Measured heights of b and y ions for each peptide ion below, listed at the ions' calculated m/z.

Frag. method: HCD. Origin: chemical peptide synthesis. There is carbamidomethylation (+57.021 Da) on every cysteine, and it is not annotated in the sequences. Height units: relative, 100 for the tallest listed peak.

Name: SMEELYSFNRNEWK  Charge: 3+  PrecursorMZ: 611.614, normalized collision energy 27
m/z:147.113 | h:6 | id:y(1); m/z:219.080 | h:16 | id:b(2)
m/z:333.192 | h:8 | id:y(2); m/z:348.122 | h:4 | id:b(3)
m/z:477.165 | h:3 | id:b(4); m/z:497.249 | h:1 | id:y(7)++
m/z:540.765 | h:8 | id:y(8)++; m/z:576.278 | h:1 | id:y(4)
m/z:622.296 | h:22 | id:y(9)++; m/z:678.838 | h:19 | id:y(10)++
m/z:732.379 | h:1 | id:y(5); m/z:743.360 | h:34 | id:y(11)++
m/z:807.881 | h:100 | id:y(12)++; m/z:846.422 | h:2 | id:y(6)
m/z:873.401 | h:5 | id:y(13)++; m/z:993.490 | h:3 | id:y(7)
m/z:1080.522 | h:5 | id:y(8); m/z:1243.585 | h:2 | id:y(9)

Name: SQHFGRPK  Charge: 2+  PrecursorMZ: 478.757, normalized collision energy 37
m/z:147.113 | h:6 | id:y(1); m/z:216.098 | h:13 | id:b(2)
m/z:244.166 | h:15 | id:y(2); m/z:302.682 | h:1 | id:y(5)++
m/z:353.157 | h:17 | id:b(3); m/z:357.178 | h:2 | id:b(6)++
m/z:371.211 | h:50 | id:y(6)++; m/z:400.267 | h:2 | id:y(3)
m/z:405.704 | h:1 | id:b(7)++; m/z:457.288 | h:49 | id:y(4)
m/z:500.225 | h:2 | id:b(4); m/z:604.357 | h:100 | id:y(5)
m/z:713.348 | h:4 | id:b(6); m/z:741.415 | h:59 | id:y(6)

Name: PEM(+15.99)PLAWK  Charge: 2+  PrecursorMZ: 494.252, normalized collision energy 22
m/z:147.113 | h:64 | id:y(1); m/z:227.103 | h:88 | id:b(2)
m/z:333.192 | h:31 | id:y(2); m/z:374.138 | h:79 | id:b(3)
m/z:381.204 | h:11 | id:y(6)++; m/z:404.229 | h:14 | id:y(3)
m/z:445.726 | h:11 | id:y(7)++; m/z:584.275 | h:19 | id:b(5)
m/z:614.366 | h:88 | id:y(5); m/z:655.312 | h:31 | id:b(6)
m/z:761.401 | h:100 | id:y(6); m/z:841.391 | h:25 | id:b(7)
m/z:890.444 | h:36 | id:y(7)